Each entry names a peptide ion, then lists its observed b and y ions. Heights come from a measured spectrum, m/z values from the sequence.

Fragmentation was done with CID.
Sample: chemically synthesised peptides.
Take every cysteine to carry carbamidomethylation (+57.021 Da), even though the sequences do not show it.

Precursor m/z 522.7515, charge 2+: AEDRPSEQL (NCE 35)
201.087 6 b2
260.160 5 y2
316.114 2 b3
393.175 6 b7^2
457.204 100 b8^2
472.215 17 b4
487.233 1 y8^2
573.288 12 y5
656.300 5 b6
729.389 3 y6
785.342 23 b7
844.416 10 y7
913.401 12 b8

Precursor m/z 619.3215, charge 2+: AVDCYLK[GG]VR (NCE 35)
175.119 2 y1
274.187 27 y2
286.140 6 b3
446.170 4 b4
476.755 15 y6^2
516.325 66 y3
534.269 100 y7^2
583.803 9 y8^2
609.234 13 b5
629.409 43 y4
722.318 20 b6
792.473 34 y5
952.503 16 y6
964.456 23 b7
1063.524 21 b8
1067.530 28 y7

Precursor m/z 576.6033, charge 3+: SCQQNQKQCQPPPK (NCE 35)
219.639 2 y4^2
244.166 4 y2
248.070 20 b2
341.218 4 y3
363.684 4 y6^2
376.129 3 b3
427.713 2 y7^2
438.271 26 y4
491.761 9 y8^2
501.725 3 b8^2
504.187 7 b4
555.790 7 y9^2
566.330 6 y5
612.811 18 y10^2
618.230 5 b5
645.769 9 b10^2
676.841 29 y11^2
694.296 4 b11^2
726.360 12 y6
740.870 100 y12^2
742.822 4 b12^2
746.289 4 b6
820.885 2 y13^2
854.419 7 y7
874.384 2 b7

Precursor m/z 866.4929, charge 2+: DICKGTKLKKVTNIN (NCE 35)
389.149 3 b3
461.235 2 y4
517.244 1 b4
574.265 1 b5
636.379 2 b11^2
672.422 3 y12^2
675.313 2 b6
686.903 6 b12^2
688.399 8 y6
743.924 19 b13^2
752.437 6 y13^2
800.466 100 b14^2
803.408 5 b7
808.979 21 y14^2
816.494 7 y7
916.492 5 b8
929.578 5 y8
1044.587 11 b9
1057.673 2 y9
1158.720 2 y10
1172.682 6 b10
1215.742 9 y11
1271.750 10 b11
1343.837 1 y12
1372.798 3 b12

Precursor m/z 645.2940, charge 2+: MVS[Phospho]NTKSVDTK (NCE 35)
231.116 7 b2
248.160 78 y2
275.148 2 y5^2
339.195 1 y6^2
363.187 12 y3
371.154 2 b6^2
389.719 2 y7^2
398.115 7 b3
414.670 7 b7^2
446.740 4 y8^2
462.256 5 y4
464.204 2 b8^2
512.157 3 b4
521.717 6 b9^2
530.240 41 y9^2
549.288 32 y5
572.241 3 b10^2
579.774 10 y10^2
613.205 100 b5
677.383 4 y6
741.300 6 b6
778.430 6 y7
828.332 3 b7
892.473 19 y8
927.401 7 b8
1042.427 87 b9
1059.472 3 y9
1143.475 6 b10

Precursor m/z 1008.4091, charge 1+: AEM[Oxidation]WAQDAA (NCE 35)
348.122 4 b3
404.178 3 y4
475.215 3 y5
534.202 9 b4
605.239 28 b5
661.294 10 y6
733.297 27 b6
808.329 15 y7
848.324 39 b7
919.361 100 b8
937.372 3 y8

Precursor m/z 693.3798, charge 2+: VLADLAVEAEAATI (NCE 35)
213.160 10 b2
233.150 19 y2
304.187 10 y3
375.224 10 y4
399.224 14 b4
504.266 24 y5
512.308 38 b5
575.304 52 y6
583.345 100 b6
682.413 100 b7
704.346 52 y7
803.415 62 y8
811.456 48 b8
874.452 24 y9
882.493 43 b9
1011.536 43 b10
1082.573 29 b11
1153.610 81 b12
1254.658 14 b13

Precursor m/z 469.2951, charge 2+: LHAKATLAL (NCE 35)
203.139 15 y2
251.150 78 b2
261.163 2 b5^2
311.687 4 b6^2
316.223 5 y3
322.187 25 b3
368.229 27 b7^2
403.748 64 b8^2
412.753 84 y8^2
417.271 5 y4
450.282 12 b4
488.308 7 y5
521.319 19 b5
616.403 14 y6
622.367 4 b6
687.440 100 y7
735.451 26 b7
806.488 19 b8
824.499 4 y8